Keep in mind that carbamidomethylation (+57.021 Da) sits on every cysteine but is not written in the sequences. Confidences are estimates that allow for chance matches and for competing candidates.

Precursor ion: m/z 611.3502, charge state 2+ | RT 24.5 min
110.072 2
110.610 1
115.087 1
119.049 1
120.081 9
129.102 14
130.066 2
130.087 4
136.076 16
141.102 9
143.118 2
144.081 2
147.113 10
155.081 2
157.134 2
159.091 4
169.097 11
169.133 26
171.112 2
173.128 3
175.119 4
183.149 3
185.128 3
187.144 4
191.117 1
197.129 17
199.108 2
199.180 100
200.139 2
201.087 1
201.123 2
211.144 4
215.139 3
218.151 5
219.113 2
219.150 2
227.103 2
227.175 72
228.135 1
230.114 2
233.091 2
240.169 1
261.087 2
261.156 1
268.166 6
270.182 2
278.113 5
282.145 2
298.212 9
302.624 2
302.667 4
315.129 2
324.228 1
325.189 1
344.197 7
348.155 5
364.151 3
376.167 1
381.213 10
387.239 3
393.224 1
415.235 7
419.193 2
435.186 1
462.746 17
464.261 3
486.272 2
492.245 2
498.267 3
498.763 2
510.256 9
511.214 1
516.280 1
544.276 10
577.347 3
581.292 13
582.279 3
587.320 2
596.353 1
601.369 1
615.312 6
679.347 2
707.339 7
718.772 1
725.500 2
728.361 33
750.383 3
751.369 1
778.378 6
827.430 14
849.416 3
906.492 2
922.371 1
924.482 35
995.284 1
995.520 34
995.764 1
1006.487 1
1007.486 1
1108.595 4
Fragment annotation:
147.113 y1
218.151 y2
381.213 y3
510.256 y4
581.292 y5
728.361 y6
827.430 y7
924.482 y8
462.746 y8++
995.520 y9
498.267 y9++
1108.595 y10
227.175 b2
298.212 b3
129.102 y1-H2O
130.087 y1-NH3
200.139 y2-H2O
201.123 y2-NH3
492.245 y4-H2O
282.145 y5-H2O++
199.180 a2
141.102 int. AP-CO
157.134 int. IA-CO
169.097 int. AP
169.133 int. PV-CO
185.128 int. IA
191.117 int. FA-CO
197.129 int. PV
201.087 int. AE
219.113 int. FA
268.166 int. APV
344.197 int. PVF
348.155 int. FAE
364.151 int. AEY
415.235 int. APVF
435.186 int. AEYA
544.276 int. PVFAE
707.339 int. PVFAEY
120.081 imm(F)
136.076 imm(Y)
Top hit: IIAPVFAEYAK
Probability correct: 0.99
Modifications: none; Theoretical neutral mass: 1220.6805 Da; Intensity explained: 80%; From protein: Thioredoxin (LOC100825640, I1H2Z2); Protein positions: 45-55

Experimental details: organism=Brachypodium distachyon. Sample conditions: material: leaf; health: healthy; extract: co-immunoprecipitation eluate, in-gel trypsin digest. Peptides were generated by digestion with trypsin. Fragmentation: HCD; instrument: Q Exactive HF.